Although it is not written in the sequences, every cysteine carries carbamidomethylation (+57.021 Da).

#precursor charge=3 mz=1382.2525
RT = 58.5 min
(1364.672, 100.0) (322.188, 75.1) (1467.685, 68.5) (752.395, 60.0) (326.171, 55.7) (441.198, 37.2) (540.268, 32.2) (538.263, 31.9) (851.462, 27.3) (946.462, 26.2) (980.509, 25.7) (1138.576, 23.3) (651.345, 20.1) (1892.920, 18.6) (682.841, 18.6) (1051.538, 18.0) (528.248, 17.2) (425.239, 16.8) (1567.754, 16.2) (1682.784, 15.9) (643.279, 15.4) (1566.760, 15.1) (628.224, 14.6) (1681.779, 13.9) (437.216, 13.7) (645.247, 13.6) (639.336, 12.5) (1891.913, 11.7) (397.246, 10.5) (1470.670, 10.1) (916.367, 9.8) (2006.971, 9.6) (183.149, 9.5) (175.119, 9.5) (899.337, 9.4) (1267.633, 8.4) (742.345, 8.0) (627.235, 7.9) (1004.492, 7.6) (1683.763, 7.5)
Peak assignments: [(1364.672, "y12"), (322.188, "y2"), (752.395, "y6"), (326.171, "int(DPL)"), (441.198, "int(DPLD)"), (538.263, "y4"), (851.462, "y7"), (980.509, "y8"), (1138.576, "y10"), (651.345, "y5"), (682.841, "y12++"), (1051.538, "y9"), (425.239, "int(VDPL)"), (437.216, "y3"), (175.119, "y1"), (1267.633, "y11")]
Best match: SDGN(deam)GVGDVCEDDFDNDAVVDPLDVCPESAEVTLTDFR
ID confidence: 60%
Alternatives: SDGNGVGDVCEDDFDN(deam)DAVVDPLDVCPESAEVTLTDFR - 20%; SDGNGVGDVCEDDFDNDAVVDPLDVCPESAEVTLTDFR picked at isotope +1 - 5%
Protein's organism: Homo sapiens

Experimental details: The biological source of the sample is Homo sapiens. Peptide fragmentation: HCD.